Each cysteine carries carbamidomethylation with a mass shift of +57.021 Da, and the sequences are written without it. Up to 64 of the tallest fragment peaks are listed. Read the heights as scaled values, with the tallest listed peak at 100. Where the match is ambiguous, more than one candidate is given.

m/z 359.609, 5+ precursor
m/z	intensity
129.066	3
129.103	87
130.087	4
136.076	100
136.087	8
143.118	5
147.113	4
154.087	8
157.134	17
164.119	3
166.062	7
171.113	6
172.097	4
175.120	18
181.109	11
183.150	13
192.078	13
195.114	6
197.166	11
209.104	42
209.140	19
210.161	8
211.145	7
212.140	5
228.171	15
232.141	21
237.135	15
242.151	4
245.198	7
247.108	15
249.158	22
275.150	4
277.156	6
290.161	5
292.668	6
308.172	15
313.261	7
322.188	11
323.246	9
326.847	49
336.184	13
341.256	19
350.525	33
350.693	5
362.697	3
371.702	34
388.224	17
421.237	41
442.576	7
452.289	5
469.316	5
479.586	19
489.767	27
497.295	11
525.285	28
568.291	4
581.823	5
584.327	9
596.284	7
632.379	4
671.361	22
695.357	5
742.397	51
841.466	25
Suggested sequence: KVIQYLAHVASSHKGR - 0.99
Modified residues: none | Calculated mass: 1793.0060 Da | Bond coverage: 13 of 15
Ion assignments: 136.076 = immonium Y | 742.397 = y7+ | 326.847 = y9+++ | 209.104 = int AH | 421.237 = y8++ | 371.702 = y7++ | 350.525 = y10+++ | 525.285 = y10++ | 489.767 = y9++ | 841.466 = y8+ | 671.361 = y6+ | 249.158 = int YL-CO | 232.141 = y2+ | 209.140 = int HV-CO | 341.256 = b3+ | 175.120 = y1+ | 388.224 = y11+++ | 237.135 = int HV | 228.171 = b2+ | 308.172 = int AHV | 336.184 = y6++ | 497.295 = y4+ | 322.188 = int LAH | 181.109 = int AH-CO | 584.327 = y5+ | 323.246 = b3-H2O+ | 210.161 = b2-H2O+ | 211.145 = b2-NH3+ | 313.261 = a3+ | 442.576 = y12+++ | 171.113 = int VA | 292.668 = y5++ | 277.156 = int YL | 452.289 = b4-NH3+ | 469.316 = b4+ | 581.823 = y11++ | 143.118 = int VA-CO | 632.379 = b5+ | 242.151 = int IQ | 362.697 = y7-H2O++

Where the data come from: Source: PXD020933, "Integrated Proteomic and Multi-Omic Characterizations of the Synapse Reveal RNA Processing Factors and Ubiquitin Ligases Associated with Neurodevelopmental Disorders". The study covers Homo sapiens and Mus musculus. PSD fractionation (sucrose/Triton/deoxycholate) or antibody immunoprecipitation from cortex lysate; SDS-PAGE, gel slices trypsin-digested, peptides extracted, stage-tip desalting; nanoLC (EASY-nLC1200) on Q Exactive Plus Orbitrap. The sample: material: cortex; genotype: wild type; treatment: immunoprecipitation with anti-CUL3; time: adult; extract: immunoprecipitate. Proteins were cut into peptides with trypsin. How were the ions fragmented? By HCD.